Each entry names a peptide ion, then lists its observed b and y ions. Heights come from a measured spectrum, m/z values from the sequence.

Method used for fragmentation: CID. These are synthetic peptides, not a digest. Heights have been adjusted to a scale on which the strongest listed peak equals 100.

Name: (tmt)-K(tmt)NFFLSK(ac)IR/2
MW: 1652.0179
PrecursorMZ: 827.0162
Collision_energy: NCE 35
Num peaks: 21
288.20 3 y2
458.31 7 y3
476.78 4 y7^2
498.31 19 b4^2
545.34 17 y4
554.85 31 b5^2
587.43 39 b1
598.37 13 b6^2
658.42 20 y5
683.42 100 b7^2
701.47 25 b2
739.96 61 b8^2
805.49 41 y6
848.54 15 b3
952.56 24 y7
995.61 27 b4
1066.60 63 y8
1108.69 33 b5
1195.72 16 b6
1365.83 20 b7
1478.91 51 b8

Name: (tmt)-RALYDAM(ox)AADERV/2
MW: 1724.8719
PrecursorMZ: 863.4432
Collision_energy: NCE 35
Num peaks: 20
274.19 8 y2
386.27 5 b1
403.23 87 y3
404.19 12 y7^2
518.26 3 y4
570.39 1 b3
660.33 3 y6
662.33 4 b10^2
726.85 3 b11^2
733.46 5 b4
804.90 14 b12^2
807.37 1 y7
848.48 100 b5
878.40 42 y8
919.52 3 b6
993.43 3 y9
1208.63 1 b9
1323.66 74 b10
1340.62 4 y12
1452.70 4 b11

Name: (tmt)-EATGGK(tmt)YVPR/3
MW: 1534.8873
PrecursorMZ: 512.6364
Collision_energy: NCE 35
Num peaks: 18
175.12 6 y1
272.17 7 y2
359.21 11 b1
371.24 3 y3
430.25 4 b2
446.28 2 y5^2
474.80 4 y6^2
501.80 23 b6^2
531.30 11 b3
534.30 3 y4
553.83 10 y8^2
583.33 63 b7^2
588.32 2 b4
589.35 43 y9^2
632.87 100 b8^2
645.34 5 b5
681.40 11 b9^2
948.58 1 y6

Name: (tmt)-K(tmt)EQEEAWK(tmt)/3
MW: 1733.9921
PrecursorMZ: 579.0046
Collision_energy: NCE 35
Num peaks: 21
294.22 3 b1^2
358.74 29 b2^2
376.28 40 y1
422.77 16 b3^2
446.24 2 y5^2
487.29 44 b4^2
510.27 14 y6^2
551.81 100 b5^2
562.36 40 y2
587.43 29 b1
633.39 35 y3
680.37 21 b7^2
716.47 4 b2
762.43 17 y4
844.53 3 b3
891.48 6 y5
973.57 3 b4
1019.54 5 y6
1102.61 3 b5
1148.58 3 y7
1173.65 5 b6

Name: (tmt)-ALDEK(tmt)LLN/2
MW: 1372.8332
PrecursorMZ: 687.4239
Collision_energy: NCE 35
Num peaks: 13
301.21 9 b1
414.29 8 b2
508.31 14 b5^2
529.32 57 b3
564.86 81 b6^2
621.40 100 b7^2
658.36 17 b4
716.49 7 y4
845.53 28 y5
960.56 6 y6
1015.62 5 b5
1073.64 6 y7
1128.70 3 b6

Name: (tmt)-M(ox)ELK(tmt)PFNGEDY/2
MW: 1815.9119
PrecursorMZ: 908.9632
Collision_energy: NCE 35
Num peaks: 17
377.21 1 b1
506.25 8 b2
597.22 4 y5
610.86 5 b6^2
619.33 5 b3
667.88 16 b7^2
696.39 5 b8^2
720.86 1 y10^2
744.28 1 y6
760.91 21 b9^2
818.43 100 b10^2
841.34 48 y7
976.59 33 b4
1198.59 11 y8
1220.71 1 b6
1311.68 13 y9
1440.72 5 y10

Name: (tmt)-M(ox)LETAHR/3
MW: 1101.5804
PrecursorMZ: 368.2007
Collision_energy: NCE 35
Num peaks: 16
156.59 7 y2^2
175.12 21 y1
192.11 6 y3^2
242.63 41 y4^2
307.16 10 y5^2
312.18 34 y2
363.70 3 y6^2
377.21 35 b1
383.21 39 y3
464.74 16 b6^2
484.26 100 y4
490.29 85 b2
613.31 5 y5
619.33 24 b3
720.38 5 b4
791.42 3 b5

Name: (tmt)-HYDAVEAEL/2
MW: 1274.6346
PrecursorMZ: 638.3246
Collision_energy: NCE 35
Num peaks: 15
261.14 2 y2
332.18 1 y3
358.68 2 b4^2
408.22 3 b5^2
461.22 2 y4
472.74 11 b6^2
508.26 22 b7^2
560.29 3 y5
572.78 100 b8^2
631.33 1 y6
645.32 1 b3
716.36 3 b4
815.42 12 b5
944.47 9 b6
1015.50 8 b7

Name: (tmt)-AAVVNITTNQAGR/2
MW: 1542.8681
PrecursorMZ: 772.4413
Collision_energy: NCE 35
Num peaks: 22
301.21 38 b1
303.18 3 y3
372.24 69 b2
431.24 3 y4
471.31 82 b3
545.28 8 y5
570.38 50 b4
646.33 16 y6
684.42 61 b5
747.37 47 y7
797.51 42 b6
860.46 25 y8
898.56 22 b7
974.50 84 y9
999.60 7 b8
1073.57 100 y10
1113.65 8 b9
1172.64 41 y11
1241.71 6 b10
1243.68 47 y12
1312.74 4 b11
1369.76 8 b12

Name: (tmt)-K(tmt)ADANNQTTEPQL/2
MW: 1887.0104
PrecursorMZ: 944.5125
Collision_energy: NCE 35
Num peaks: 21
357.21 18 y3
536.81 2 b6^2
587.43 4 b1
600.84 7 b7^2
651.36 10 b8^2
658.47 2 b2
688.35 2 y6
701.89 9 b9^2
766.41 100 b10^2
773.49 25 b3
814.94 6 b11^2
816.41 1 y7
844.53 2 b4
878.97 35 b12^2
958.57 3 b5
1072.62 4 b6
1115.53 3 y10
1200.67 8 b7
1301.72 7 b8
1402.77 6 b9
1531.81 53 b10

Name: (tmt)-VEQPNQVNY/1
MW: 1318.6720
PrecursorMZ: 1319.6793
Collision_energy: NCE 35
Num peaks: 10
458.28 20 b2
586.34 65 b3
683.39 3 b4
734.35 20 y6
797.44 18 b5
862.41 5 y7
925.49 78 b6
991.45 2 y8
1024.56 100 b7
1138.61 80 b8

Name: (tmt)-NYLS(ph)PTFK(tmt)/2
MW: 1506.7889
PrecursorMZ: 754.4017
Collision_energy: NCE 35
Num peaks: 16
344.21 3 b1
376.28 27 y1
444.73 1 y5^2
501.27 1 y6^2
507.28 7 b2
523.34 8 y2
582.80 5 y7^2
620.36 9 b3
624.39 4 y3
721.44 100 y4
787.36 5 b4
888.44 3 y5
985.46 2 b6
1001.53 3 y6
1132.53 4 b7
1164.59 3 y7

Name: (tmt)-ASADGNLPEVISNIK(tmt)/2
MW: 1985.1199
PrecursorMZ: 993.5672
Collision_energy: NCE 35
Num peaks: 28
301.21 3 b1
376.28 14 y1
388.24 7 b2
459.28 6 b3
489.36 8 y2
574.30 76 b4
603.40 8 y3
631.32 5 b5
690.43 35 y4
745.37 48 b6
803.52 21 y5
858.45 68 b7
902.59 15 y6
955.50 2 b8
1031.63 3 y7
1084.55 17 b9
1128.68 100 y8
1183.62 19 b10
1241.77 13 y9
1296.70 18 b11
1355.81 4 y10
1383.73 3 b12
1412.83 63 y11
1497.77 6 b13
1527.86 7 y12
1598.90 3 y13
1610.86 10 b14
1685.93 5 y14

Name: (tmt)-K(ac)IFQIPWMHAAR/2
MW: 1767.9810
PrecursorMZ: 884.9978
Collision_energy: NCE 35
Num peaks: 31
317.19 2 y3
386.19 2 y6^2
400.28 44 b1
454.25 6 y4
491.26 4 y8^2
499.82 3 b6^2
513.36 25 b2
555.29 1 y9^2
585.29 6 y5
592.86 3 b7^2
628.82 2 y10^2
658.38 4 b8^2
660.43 23 b3
685.36 2 y11^2
726.90 13 b9^2
762.42 8 b10^2
771.37 14 y6
788.49 100 b4
797.94 13 b11^2
868.42 97 y7
901.57 51 b5
981.51 26 y8
998.62 1 b6
1109.57 23 y9
1184.70 8 b7
1256.64 51 y10
1315.74 11 b8
1369.72 44 y11
1452.80 3 b9
1523.84 3 b10
1594.88 10 b11